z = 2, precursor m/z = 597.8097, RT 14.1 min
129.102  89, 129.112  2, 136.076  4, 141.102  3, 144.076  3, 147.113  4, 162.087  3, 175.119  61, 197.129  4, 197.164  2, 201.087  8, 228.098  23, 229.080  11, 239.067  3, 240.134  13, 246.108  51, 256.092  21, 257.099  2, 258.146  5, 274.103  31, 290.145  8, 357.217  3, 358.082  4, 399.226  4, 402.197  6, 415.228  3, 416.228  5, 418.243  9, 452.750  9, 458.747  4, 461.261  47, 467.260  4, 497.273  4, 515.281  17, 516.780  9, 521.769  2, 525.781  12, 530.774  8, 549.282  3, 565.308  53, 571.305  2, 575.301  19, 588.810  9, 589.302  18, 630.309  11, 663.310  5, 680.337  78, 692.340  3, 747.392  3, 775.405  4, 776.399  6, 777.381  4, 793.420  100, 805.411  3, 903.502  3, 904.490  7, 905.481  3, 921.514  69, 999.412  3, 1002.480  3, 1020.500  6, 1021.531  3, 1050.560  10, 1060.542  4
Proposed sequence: (cam)-SEKLDFKDR
Confidence: 80%
Observed mass: 1193.605 Da
Ion assignments: 793.420 y6; 680.337 y5; 921.514 y7; 175.119 y1; 565.308 y4; 246.108 a2; 461.261 y7^2+; 274.103 b2; 256.092 b2-18; 589.302 precursor-17^2+; 515.281 b4; 525.781 y8^2+; 630.309 b5; 1050.560 y8; 588.810 precursor-18^2+; 452.750 y7-17^2+; 516.780 y8-18^2+; 418.243 y3; 290.145 y2; 904.490 y7-17; 776.399 y6-17; 1020.500 b8; 402.197 b3; 663.310 y5-17; 258.146 b4^2+; 775.405 y6-18; 777.381 b6; 497.273 b4-18; 905.481 b7; 903.502 y7-18; 1002.480 b8-18; 129.112 immonium R

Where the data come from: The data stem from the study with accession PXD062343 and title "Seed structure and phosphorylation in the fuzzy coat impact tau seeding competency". The biological material was derived from Homo sapiens. Sample conditions: treatment: GSK3 beta + SAPK4 (MAPK13) + CK1 delta kinases. For digestion, trypsin was used. Note that the data were acquired on Orbitrap Exploris 480 with HCD fragmentation.